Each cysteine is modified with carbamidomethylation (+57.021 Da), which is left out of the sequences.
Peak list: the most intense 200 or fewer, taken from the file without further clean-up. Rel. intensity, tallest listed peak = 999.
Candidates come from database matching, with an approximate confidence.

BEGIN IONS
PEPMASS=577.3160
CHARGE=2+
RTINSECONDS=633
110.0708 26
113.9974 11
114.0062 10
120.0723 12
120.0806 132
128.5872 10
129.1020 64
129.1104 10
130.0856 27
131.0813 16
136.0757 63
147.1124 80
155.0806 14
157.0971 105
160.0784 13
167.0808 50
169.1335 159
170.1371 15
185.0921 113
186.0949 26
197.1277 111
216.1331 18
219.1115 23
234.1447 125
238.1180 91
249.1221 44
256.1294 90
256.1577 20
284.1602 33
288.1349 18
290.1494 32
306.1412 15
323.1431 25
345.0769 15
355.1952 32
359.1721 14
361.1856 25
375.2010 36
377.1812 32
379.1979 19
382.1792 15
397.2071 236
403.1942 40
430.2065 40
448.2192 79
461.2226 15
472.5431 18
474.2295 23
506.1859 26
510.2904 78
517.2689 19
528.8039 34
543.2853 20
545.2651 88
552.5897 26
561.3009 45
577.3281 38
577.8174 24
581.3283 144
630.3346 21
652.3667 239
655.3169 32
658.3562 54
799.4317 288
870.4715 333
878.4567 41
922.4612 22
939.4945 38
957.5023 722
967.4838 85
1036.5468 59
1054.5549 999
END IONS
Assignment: VPSAFAAIYSK [0.99]
Mods: none; Chemical formula: C55H84N12O15; Theoretical neutral mass: 1152.6179 Da; Precursor mass error: -0.4 ppm; Cleavages seen: 10 of 10; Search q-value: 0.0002
Identified fragments: 1054.5549 [y10], 957.5023 [y9], 870.4715 [y8], 799.4317 [y7], 652.3667 [y6], 397.2071 [y3], 169.1335 [a2], 581.3283 [y5], 120.0806 [Imm-F], 234.1447 [y2], 185.0921 [internal-PS], 197.1277 [b2], 157.0971 [internal-PS-28], 238.1180 [internal-PSA-18], 256.1294 [internal-PSA], 147.1124 [y1], 510.2904 [y4], 129.1020 [y1-18], 136.0757 [Imm-Y], 1036.5468 [y10-18], 167.0808 [internal-PS-18], 403.1942 [internal-PSAF], 939.4945 [y9-18], 284.1602 [b3], 355.1952 [b4], 377.1812 [internal-SAFA], 290.1494 [internal-AFA], 130.0856 [y1-17], 186.0949 [internal-PS iso1], 361.1856 [internal-AFAA], 219.1115 [internal-AF], 379.1979 [y3-18], 216.1331 [y2-18], 170.1371 [a2 iso1]

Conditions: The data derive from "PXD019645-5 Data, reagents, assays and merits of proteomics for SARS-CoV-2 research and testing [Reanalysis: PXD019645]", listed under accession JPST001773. Cell lysate digested and fractionated offline (about 48 fractions); fractions analysed by LC-MS/MS on an Orbitrap Fusion Lumos, processed with MaxQuant. The sample was digested using trypsin. The spectra were recorded on Orbitrap Fusion Lumos.